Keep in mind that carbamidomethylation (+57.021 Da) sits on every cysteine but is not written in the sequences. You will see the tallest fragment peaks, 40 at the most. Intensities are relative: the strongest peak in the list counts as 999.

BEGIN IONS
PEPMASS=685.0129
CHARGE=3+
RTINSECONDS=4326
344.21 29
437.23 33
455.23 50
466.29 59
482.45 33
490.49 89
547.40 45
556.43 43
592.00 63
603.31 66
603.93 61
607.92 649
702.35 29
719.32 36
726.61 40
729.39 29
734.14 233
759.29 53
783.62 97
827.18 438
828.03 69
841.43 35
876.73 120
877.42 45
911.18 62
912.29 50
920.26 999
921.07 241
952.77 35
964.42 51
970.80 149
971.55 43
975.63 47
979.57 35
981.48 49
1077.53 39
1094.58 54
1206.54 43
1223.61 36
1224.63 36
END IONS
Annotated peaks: 466.29 (y4), 841.43 (y8), 556.43 (y12 2+), 592.00 (y13 2+ +A), 726.61 (y16 2+ +VAV), 783.62 (y17 2+ +N), 827.18 (y18 2+ +S), 876.73 (y19 2+ +V), 920.26 (y20 2+ +S), 970.80 (y21 2+ +T)
Interpretation: ITSVSNVAVAAGAACGGTPHGR, secure
Elemental formula: C84H141N29O29S
Theoretical neutral mass: 2052.0171 Da
Mass error: -0.1 ppm
Intensity explained: 46%
Cleavages seen: 10 of 21
Protein: Cell wall surface anchor family protein (Bd2872, Q6MJA9)
Organism: Bdellovibrio bacteriovorus
Measured neutral mass: 2052.017 Da
Order not fixed by the main ion series: V7-V9, A11-A14, C15-T18, P19-R22

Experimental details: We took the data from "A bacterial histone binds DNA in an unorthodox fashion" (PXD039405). The sample: organism: Bdellovibrio bacteriovorus; material: cells; extract: sucrose gradient top fraction (soluble cytosolic proteins); method: LTQ Orbitrap Velos, CID, 120 min stepped gradient. Peptides were produced with trypsin as the protease. Fragmentation used: CID. The fragment scans are low resolution (about ±0.5 m/z).